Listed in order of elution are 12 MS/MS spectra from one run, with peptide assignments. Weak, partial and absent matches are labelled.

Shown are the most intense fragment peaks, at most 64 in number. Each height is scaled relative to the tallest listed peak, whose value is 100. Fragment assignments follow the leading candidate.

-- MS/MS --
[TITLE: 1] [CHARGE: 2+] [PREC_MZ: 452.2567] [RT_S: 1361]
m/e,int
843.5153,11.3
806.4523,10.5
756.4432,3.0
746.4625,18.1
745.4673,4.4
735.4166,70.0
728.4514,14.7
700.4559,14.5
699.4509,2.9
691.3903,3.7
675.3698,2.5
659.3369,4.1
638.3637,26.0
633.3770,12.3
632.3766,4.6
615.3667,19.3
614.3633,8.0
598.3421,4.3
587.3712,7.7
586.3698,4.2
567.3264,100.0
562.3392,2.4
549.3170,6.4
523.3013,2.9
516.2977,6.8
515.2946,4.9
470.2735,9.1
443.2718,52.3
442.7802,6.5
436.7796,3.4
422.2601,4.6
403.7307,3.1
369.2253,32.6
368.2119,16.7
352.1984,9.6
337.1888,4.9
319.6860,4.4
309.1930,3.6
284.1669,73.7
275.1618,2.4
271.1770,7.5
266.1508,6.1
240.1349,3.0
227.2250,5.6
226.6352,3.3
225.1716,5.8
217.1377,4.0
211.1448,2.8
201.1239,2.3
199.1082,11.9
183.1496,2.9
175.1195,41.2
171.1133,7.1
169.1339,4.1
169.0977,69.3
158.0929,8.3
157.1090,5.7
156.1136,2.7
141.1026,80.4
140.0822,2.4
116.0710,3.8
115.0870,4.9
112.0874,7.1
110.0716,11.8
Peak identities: no ion series assigned
Potential peptides: unidentified
Measured neutral mass: 902.499 Da

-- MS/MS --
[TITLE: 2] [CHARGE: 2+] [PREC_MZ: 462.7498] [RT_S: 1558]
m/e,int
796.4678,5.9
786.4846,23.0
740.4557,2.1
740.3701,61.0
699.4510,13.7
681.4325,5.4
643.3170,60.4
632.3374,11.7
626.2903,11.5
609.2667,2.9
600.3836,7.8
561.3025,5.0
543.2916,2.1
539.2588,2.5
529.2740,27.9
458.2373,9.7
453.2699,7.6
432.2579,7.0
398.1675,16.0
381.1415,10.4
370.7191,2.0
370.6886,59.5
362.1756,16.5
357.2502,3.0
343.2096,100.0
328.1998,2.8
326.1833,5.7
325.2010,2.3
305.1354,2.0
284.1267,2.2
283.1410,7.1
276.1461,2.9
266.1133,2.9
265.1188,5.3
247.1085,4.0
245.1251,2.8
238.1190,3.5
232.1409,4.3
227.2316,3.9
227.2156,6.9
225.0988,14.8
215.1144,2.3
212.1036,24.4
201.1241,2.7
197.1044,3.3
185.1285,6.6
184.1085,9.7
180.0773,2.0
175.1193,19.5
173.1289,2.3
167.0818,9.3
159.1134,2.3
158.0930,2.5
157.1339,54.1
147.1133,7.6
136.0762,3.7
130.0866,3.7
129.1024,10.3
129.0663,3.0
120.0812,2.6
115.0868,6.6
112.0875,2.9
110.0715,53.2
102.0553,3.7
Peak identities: 112.0875 = Imm-R-17; 157.1339 = a2; 158.0930 = y1-17; 175.1193 = y1; 184.1085 = internal PN-28; 185.1285 = b2; 212.1036 = internal PN; 283.1410 = internal PNA; 284.1267 = internal ADP; 325.2010 = y3-18; 326.1833 = y3-17; 343.2096 = y3; 362.1756 = y7-17^2; 370.6886 = y7^2; 398.1675 = internal PNAD; 458.2373 = y4; 529.2740 = y5; 626.2903 = y6-17; 643.3170 = y6; 740.3701 = y7
Potential peptides:
* AIPNADPAR [very strong]
Monoisotopic mass: 923.4825 Da
Precursor mass error: +2.8 ppm
Matched intensity: 64%
Measured neutral mass: 923.485 Da

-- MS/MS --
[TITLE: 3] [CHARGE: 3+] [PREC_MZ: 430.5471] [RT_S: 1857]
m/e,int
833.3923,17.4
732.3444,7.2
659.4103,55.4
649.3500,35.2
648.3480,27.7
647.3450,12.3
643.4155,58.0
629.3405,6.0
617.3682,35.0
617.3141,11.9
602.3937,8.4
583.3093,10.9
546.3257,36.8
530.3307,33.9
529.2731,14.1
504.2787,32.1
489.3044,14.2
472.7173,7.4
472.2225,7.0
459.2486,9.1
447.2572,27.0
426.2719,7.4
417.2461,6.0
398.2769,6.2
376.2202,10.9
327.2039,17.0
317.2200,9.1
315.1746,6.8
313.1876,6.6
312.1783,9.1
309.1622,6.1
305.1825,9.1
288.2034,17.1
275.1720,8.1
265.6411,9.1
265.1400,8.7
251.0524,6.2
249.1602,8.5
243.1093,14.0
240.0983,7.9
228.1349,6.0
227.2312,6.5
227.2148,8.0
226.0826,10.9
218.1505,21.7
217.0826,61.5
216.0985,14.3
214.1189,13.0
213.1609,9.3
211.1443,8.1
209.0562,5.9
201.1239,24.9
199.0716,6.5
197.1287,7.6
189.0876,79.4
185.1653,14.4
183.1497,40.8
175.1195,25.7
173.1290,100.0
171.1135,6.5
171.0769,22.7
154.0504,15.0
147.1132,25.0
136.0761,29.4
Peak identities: 175.1195 = y1; 199.0716 = b2-17; 216.0985 = b2; 309.1622 = y5^2; 312.1783 = y2; 459.2486 = y3; 472.2225 = y8-18^2; 472.7173 = y8-17^2; 617.3141 = y5; 732.3444 = y6; 833.3923 = y7
Potential peptides:
* TNLQTDGTFHR [strong]
Monoisotopic mass: 1288.6160 Da
Precursor mass error: +2.7 ppm
Matched intensity: 10%
Measured neutral mass: 1288.619 Da

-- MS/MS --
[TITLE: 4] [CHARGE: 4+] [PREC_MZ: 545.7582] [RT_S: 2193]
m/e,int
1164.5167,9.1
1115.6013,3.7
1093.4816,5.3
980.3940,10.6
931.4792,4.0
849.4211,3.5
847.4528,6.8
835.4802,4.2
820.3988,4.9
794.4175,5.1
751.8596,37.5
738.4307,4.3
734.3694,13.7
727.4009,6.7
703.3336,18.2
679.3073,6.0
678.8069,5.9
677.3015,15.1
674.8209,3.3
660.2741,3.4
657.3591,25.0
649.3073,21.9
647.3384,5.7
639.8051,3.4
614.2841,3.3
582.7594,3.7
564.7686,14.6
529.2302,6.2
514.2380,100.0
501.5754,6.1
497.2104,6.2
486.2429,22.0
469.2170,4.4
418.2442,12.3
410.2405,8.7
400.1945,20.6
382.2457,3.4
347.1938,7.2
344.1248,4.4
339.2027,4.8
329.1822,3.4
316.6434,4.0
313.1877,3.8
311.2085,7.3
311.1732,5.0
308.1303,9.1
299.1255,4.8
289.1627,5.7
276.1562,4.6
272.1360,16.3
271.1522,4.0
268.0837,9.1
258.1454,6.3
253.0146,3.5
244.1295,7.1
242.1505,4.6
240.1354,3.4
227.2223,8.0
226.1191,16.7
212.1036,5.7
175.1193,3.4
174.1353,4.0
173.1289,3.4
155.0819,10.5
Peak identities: no ion series assigned
Potential peptides: not identified
Measured neutral mass: 2179.004 Da

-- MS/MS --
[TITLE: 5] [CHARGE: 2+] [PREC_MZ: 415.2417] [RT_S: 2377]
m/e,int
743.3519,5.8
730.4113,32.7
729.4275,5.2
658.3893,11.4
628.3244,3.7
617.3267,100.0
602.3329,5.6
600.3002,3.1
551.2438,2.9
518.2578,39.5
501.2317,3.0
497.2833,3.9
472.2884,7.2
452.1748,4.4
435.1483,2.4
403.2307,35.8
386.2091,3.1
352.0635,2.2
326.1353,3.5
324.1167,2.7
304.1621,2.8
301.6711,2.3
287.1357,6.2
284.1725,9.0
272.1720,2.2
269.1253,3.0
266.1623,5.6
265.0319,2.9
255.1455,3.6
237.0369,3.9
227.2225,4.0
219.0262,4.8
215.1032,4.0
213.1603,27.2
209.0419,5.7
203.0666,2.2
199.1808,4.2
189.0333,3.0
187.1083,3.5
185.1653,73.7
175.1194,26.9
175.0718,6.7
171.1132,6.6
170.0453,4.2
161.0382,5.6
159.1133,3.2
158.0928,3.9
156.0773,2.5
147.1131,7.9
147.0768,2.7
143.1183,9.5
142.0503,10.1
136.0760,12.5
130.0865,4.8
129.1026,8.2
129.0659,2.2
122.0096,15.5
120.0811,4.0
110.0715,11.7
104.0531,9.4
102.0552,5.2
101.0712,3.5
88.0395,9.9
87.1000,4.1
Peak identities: 88.0395 = Imm-D; 102.0552 = Imm-E; 158.0928 = y1-17; 175.1194 = y1; 185.1653 = a2; 187.1083 = internal VD-28; 213.1603 = b2; 215.1032 = internal VD; 287.1357 = y2-17; 304.1621 = y2; 403.2307 = y3; 501.2317 = y4-17; 518.2578 = y4; 600.3002 = y5-17; 617.3267 = y5; 730.4113 = y6
Potential peptides:
* VLVDVER [strong]
Monoisotopic mass: 828.4705 Da
Precursor mass error: -2.0 ppm
Matched intensity: 60%
Measured neutral mass: 828.469 Da

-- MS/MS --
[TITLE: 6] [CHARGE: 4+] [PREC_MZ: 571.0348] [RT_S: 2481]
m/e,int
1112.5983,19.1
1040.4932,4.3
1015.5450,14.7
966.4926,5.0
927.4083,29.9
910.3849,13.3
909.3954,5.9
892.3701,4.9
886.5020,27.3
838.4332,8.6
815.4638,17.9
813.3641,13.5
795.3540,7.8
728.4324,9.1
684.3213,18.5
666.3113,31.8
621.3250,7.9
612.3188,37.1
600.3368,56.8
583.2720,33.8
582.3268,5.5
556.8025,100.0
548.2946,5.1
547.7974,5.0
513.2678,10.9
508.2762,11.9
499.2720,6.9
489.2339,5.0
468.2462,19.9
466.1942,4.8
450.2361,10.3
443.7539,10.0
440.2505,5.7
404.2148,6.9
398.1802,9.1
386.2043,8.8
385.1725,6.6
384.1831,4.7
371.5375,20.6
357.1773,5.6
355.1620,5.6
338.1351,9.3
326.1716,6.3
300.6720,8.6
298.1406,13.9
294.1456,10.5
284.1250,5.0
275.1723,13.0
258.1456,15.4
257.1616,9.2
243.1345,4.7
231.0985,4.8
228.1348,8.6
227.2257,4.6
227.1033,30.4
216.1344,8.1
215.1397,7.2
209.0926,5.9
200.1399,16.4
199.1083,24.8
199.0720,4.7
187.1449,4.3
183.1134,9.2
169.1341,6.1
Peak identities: no ion series assigned
Potential peptides: unassigned
Measured neutral mass: 2280.110 Da

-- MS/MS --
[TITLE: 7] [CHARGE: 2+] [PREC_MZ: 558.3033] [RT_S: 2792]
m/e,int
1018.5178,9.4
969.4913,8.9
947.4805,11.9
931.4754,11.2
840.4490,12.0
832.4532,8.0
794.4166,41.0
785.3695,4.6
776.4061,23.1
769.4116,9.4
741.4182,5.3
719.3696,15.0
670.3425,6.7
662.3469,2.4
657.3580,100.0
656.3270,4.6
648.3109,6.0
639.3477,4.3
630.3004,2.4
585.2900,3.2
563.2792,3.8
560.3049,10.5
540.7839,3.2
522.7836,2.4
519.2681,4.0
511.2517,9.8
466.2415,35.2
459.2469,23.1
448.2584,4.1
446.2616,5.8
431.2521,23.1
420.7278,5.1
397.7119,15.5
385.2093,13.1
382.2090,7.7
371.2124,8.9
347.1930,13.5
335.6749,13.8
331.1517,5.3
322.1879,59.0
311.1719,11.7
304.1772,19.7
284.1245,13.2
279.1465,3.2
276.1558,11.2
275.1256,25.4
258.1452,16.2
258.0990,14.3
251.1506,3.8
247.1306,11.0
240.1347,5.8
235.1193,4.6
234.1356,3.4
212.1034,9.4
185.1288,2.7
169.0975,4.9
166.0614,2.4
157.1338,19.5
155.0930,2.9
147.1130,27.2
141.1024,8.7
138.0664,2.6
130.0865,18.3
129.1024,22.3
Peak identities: no ion series assigned
Potential peptides: no confident match
Measured neutral mass: 1114.592 Da

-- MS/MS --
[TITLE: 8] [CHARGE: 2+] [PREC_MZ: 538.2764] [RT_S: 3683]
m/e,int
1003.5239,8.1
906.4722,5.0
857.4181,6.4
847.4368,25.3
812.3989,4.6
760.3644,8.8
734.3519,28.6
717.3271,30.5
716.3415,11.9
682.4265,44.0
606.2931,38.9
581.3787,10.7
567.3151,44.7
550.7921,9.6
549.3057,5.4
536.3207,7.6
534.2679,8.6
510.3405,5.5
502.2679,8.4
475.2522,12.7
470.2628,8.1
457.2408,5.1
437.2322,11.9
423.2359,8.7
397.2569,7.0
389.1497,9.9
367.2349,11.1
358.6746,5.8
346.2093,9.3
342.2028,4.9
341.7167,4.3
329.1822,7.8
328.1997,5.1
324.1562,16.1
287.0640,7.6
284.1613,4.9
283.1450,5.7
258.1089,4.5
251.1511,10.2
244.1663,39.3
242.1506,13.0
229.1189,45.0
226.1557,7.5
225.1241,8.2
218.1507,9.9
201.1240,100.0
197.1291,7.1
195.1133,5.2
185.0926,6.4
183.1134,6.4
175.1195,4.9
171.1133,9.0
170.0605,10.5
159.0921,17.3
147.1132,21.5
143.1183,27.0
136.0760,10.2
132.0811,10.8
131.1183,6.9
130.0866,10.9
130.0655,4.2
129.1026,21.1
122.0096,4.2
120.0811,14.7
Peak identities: 129.1026 = y1-18; 130.0866 = y1-17; 147.1132 = y1; 201.1240 = a2; 218.1507 = y2; 229.1189 = b2; 242.1506 = internal LQ; 258.1089 = internal EQ; 328.1997 = y3-18; 329.1822 = y3-17; 342.2028 = b3; 346.2093 = y3; 358.6746 = y6-18^2; 389.1497 = internal QME; 457.2408 = y4-18; 470.2628 = b4; 475.2522 = y4; 606.2931 = y5; 716.3415 = y6-18; 717.3271 = y6-17; 734.3519 = y6; 847.4368 = y7
Potential peptides:
* DLLQMEQAK [very strong]
Monoisotopic mass: 1074.5379 Da
Precursor mass error: +0.3 ppm
Matched intensity: 48%
Measured neutral mass: 1074.538 Da

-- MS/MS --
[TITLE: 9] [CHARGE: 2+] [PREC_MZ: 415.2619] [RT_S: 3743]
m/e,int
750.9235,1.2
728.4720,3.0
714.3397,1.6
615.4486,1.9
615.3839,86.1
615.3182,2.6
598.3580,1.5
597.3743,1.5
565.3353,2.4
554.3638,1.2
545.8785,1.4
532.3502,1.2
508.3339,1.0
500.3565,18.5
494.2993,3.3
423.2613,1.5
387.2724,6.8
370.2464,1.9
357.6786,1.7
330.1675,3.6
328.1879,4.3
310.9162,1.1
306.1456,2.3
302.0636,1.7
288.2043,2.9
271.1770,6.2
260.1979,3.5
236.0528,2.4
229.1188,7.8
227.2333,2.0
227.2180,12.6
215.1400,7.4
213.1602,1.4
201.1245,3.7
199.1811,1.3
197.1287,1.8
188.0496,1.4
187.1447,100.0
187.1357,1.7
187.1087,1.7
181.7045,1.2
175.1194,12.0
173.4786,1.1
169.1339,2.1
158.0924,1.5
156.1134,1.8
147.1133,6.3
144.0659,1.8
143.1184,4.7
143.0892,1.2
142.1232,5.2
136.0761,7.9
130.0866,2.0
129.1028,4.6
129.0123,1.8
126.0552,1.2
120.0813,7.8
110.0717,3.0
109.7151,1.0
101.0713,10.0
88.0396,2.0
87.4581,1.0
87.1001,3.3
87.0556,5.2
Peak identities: 88.0396 = Imm-D; 158.0924 = y1-17; 175.1194 = y1; 187.1447 = a2; 197.1287 = b2-18; 201.1245 = internal ID-28; 213.1602 = internal LV; 215.1400 = b2; 229.1188 = internal ID; 271.1770 = y2-17; 288.2043 = y2; 328.1879 = internal DLV; 330.1675 = b3; 370.2464 = y3-17; 387.2724 = y3; 500.3565 = y4; 597.3743 = y5-18; 598.3580 = y5-17; 615.3839 = y5; 728.4720 = y6
Potential peptides:
* TIDLVIR [strong]
Monoisotopic mass: 828.5069 Da
Precursor mass error: +2.8 ppm
Matched intensity: 68%
Measured neutral mass: 828.509 Da

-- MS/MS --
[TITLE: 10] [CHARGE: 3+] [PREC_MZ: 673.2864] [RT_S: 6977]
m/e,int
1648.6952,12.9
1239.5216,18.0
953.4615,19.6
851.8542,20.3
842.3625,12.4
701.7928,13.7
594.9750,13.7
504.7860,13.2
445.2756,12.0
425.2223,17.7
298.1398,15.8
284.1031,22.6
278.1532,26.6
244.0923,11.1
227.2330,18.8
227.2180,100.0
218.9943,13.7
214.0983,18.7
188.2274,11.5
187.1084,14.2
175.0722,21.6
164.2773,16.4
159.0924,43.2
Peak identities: 159.0924 = Imm-W; 175.0722 = a2; 244.0923 = internal NE; 278.1532 = y2; 298.1398 = b3-18; 425.2223 = y3; 701.7928 = y10^2; 851.8542 = y12^2; 953.4615 = y7; 1239.5216 = y9
Potential peptides:
* DSIWNYHC[+45.9877]WNEVFMK [strong]
Measured neutral mass: 2016.837 Da

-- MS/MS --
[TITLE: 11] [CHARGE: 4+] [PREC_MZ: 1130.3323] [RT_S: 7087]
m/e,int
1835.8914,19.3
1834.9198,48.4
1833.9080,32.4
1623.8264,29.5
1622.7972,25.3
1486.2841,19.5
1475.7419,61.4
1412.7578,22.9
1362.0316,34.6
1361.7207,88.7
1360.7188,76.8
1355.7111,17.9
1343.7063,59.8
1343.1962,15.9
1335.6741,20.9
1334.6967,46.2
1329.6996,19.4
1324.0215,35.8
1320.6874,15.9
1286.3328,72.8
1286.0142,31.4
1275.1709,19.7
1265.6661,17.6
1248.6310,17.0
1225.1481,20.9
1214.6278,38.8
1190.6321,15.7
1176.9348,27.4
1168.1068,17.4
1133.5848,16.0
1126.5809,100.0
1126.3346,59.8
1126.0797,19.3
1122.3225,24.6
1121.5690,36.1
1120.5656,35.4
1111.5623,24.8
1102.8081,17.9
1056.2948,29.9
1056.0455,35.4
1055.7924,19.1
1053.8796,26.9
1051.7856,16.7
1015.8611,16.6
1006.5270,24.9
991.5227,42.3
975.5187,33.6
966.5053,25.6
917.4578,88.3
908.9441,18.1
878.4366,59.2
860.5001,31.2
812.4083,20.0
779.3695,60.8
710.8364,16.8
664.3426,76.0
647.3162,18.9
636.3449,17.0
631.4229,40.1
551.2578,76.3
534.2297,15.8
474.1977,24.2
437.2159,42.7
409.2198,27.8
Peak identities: no ion series assigned
Potential peptides: none found
Measured neutral mass: 4517.300 Da

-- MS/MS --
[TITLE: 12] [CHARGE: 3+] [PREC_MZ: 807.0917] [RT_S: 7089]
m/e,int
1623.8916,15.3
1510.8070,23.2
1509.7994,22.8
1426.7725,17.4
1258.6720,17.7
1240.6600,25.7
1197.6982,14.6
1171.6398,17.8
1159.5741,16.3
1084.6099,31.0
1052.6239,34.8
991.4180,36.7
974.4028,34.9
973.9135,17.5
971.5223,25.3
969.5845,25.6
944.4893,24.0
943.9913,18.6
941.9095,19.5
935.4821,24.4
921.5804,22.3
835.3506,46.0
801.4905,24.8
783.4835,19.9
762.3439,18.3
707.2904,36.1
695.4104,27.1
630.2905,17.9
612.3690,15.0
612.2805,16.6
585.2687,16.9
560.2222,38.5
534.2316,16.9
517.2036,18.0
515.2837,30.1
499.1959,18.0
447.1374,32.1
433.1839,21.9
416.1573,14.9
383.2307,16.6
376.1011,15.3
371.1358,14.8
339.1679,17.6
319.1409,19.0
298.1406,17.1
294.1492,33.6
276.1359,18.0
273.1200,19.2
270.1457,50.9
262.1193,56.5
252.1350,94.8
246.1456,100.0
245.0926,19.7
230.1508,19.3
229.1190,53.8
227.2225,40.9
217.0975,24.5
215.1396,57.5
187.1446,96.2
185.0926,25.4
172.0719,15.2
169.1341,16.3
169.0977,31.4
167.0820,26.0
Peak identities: no ion series assigned
Potential peptides: unknown
Measured neutral mass: 2418.253 Da

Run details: Taxonomy: Danio rerio. Anti-GFP agarose immunoprecipitation from oocyte or embryo lysates, on-bead tryptic digestion; nanoLC (PepMap C18, 120 min gradient) on Orbitrap Exploris 480 or Orbitrap Eclipse with FAIMS, data-dependent acquisition. Protease used: trypsin. The spectra were recorded with HCD fragmentation.